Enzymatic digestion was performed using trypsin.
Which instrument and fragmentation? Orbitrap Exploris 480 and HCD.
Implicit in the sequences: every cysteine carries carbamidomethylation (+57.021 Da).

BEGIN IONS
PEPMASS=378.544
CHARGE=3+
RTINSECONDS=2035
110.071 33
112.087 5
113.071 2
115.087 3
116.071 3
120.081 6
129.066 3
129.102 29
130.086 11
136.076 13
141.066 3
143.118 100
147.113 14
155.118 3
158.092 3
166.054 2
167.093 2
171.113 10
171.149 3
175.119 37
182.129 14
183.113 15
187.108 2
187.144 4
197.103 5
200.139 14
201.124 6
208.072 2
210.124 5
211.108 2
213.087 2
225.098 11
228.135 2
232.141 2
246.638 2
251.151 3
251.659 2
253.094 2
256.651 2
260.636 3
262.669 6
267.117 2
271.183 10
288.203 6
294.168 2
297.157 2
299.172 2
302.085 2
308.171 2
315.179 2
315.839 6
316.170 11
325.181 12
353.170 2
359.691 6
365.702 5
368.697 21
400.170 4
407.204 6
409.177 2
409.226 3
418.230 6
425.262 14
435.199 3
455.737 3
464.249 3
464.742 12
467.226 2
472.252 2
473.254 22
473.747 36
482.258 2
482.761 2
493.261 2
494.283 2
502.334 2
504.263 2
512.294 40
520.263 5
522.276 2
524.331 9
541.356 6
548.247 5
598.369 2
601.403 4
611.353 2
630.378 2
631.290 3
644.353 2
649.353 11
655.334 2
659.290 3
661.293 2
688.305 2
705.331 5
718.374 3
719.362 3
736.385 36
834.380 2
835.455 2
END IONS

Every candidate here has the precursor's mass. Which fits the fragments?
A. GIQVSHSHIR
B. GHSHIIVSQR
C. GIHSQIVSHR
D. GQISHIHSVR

Which one? A, GIQVSHSHIR.

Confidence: 99%
Annotated peaks:
| m/z | ion |
|---|---|
| 143.118 | a2 |
| 512.294 | y4 |
| 175.119 | y1 |
| 473.747 | y8-NH3^2 |
| 736.385 | y6 |
| 110.071 | immonium H |
| 473.254 | y8-H2O^2 |
| 368.697 | y6^2 |
| 200.139 | internal QV-CO |
| 425.262 | y3 |
| 325.181 | y5^2 |
| 225.098 | internal SH |
| 649.353 | y5 |
| 171.113 | b2 |
| 418.230 | y7^2 |
| 359.691 | y6-H2O^2 |
| 288.203 | y2 |
| 112.087 | immonium R-NH3 |
| 197.103 | internal SH-CO |
| 718.374 | y6-H2O |
| 719.362 | y6-NH3 |
| 158.092 | y1-NH3 |
| 251.151 | internal HI |
| 409.226 | y7-H2O^2 |
| 187.108 | internal VS |
| 256.651 | y4^2 |
| 482.761 | y8^2+i |
| 494.283 | y4-H2O |
| 835.455 | y7 |
| 228.135 | internal QV |
| 482.258 | y8^2 |
| 299.172 | b3 |